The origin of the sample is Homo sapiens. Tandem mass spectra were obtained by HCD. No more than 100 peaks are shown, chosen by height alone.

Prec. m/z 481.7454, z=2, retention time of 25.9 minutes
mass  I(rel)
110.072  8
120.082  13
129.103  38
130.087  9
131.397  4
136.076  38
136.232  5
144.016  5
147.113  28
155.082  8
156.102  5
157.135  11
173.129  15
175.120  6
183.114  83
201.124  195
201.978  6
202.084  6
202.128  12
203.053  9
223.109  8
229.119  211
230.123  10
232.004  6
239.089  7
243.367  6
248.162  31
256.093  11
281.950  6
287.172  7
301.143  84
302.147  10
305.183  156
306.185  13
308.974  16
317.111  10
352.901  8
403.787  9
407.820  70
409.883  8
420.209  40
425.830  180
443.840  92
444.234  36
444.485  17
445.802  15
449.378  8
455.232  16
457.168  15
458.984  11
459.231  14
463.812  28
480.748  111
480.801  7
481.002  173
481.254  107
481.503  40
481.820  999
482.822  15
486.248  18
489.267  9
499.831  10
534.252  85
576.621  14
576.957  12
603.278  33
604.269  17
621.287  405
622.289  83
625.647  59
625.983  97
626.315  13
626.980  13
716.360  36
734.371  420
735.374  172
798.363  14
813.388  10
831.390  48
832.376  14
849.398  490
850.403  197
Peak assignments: 129.103 is y1-H2O; 130.087 is y1-NH3; 147.113 is y1; 201.124 is a2; 202.084 is int. SN; 202.128 is a2 13C; 229.119 is b2; 230.123 is b2 13C; 248.162 is y2; 287.172 is y3-H2O; 305.183 is y3; 306.185 is y3 13C; 317.111 is int. SND; 420.209 is y4; 534.252 is y5; 603.278 is y6-H2O; 621.287 is y6; 622.289 is y6 13C; 716.360 is y7-H2O; 734.371 is y7; 735.374 is y7 13C; 798.363 is b8-H2O; 831.390 is y8-H2O; 832.376 is y8-NH3; 849.398 is y8; 850.403 is y8 13C
Best match: IDISNDGTK [secure]
PTMs: none | Elemental formula: C39H67N11O17 | Mass error: +4.8 ppm | Backbone bonds with an ion: 8 of 8 | Measured neutral mass: 961.476 Da | Residues the ladder does not order: none